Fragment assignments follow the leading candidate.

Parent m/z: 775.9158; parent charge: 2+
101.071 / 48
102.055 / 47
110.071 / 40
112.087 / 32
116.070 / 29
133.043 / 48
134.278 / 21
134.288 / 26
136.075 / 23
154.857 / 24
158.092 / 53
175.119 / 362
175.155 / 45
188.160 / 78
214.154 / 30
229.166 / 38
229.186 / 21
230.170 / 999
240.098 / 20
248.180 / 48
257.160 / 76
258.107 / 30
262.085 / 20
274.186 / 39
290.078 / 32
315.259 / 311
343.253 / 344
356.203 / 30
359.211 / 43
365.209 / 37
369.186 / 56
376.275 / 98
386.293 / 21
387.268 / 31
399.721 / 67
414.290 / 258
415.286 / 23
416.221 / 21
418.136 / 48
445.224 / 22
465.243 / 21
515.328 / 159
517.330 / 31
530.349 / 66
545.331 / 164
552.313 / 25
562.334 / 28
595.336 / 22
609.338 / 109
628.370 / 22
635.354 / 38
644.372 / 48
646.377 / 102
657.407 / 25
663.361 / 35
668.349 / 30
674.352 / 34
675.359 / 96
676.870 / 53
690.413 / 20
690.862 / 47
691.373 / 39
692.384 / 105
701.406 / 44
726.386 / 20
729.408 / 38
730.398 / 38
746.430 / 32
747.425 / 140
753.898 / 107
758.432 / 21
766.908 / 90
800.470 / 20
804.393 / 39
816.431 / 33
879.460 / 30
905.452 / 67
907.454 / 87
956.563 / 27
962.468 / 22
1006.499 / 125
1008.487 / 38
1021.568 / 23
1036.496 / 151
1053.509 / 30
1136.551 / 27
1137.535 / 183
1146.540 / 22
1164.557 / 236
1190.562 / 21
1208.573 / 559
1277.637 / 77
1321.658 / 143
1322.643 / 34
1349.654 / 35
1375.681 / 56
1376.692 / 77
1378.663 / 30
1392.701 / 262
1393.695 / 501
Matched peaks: 175.119 [y(1)] | 274.186 [y(2)] | 387.268 [y(3)] | 515.328 [y(4)] | 644.372 [y(5)] | 804.393 [y(6)] | 905.452 [y(7)] | 1006.499 [y(8)] | 1137.535 [y(9)] | 1208.573 [y(10)] | 343.253 [b(1)] | 414.290 [b(2)] | 545.331 [b(3)] | 646.377 [b(4)] | 747.425 [b(5)] | 907.454 [b(6)] | 1036.496 [b(7)] | 1164.557 [b(8)] | 1277.637 [b(9)] | 158.092 [y(1)-NH3] | 257.160 [y(2)-NH3] | 1190.562 [y(10)-H2O] | 628.370 [b(4)-H2O] | 729.408 [b(5)-H2O] | 1146.540 [b(8)-H2O] | 315.259 [a(1)] | 386.293 [a(2)] | 517.330 [a(3)] | 879.460 [a(6)] | 766.908 [p-H2O++] | 240.098 [int. EQ-H2O] | 258.107 [int. EQ] | 262.085 [int. TC(cam)] | 290.078 [int. C(cam)E] | 418.136 [int. C(cam)EQ] | 101.071 [imm Q] | 102.055 [imm E] | 112.087 [imm R-NH3] | 133.043 [imm C(cam)] | 230.170 [whole tag]
Assignment: (tmt)-IAMTTC(cam)EQIVR
Posterior probability: 99%
Alternative assignments: none found
Mods: a TMT 6/10/11-plex tag on the N-terminus and carbamidomethylation on C6
Intensity explained: 62%
Backbone bonds with an ion: 10 of 10
From protein: CCR4-NOT transcription complex subunit 1 (CNOT1, A0A8V0ZE30)
Location: 1415-1425
Species: Gallus gallus
Precursor neutral mass: 1549.817 Da
Order taken from the database: none

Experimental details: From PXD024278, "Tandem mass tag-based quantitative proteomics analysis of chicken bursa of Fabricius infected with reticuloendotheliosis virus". The material is from Gallus gallus. Proteins were cut into peptides with trypsin. Instrument used: Q Exactive Plus. Fragmentation used: HCD.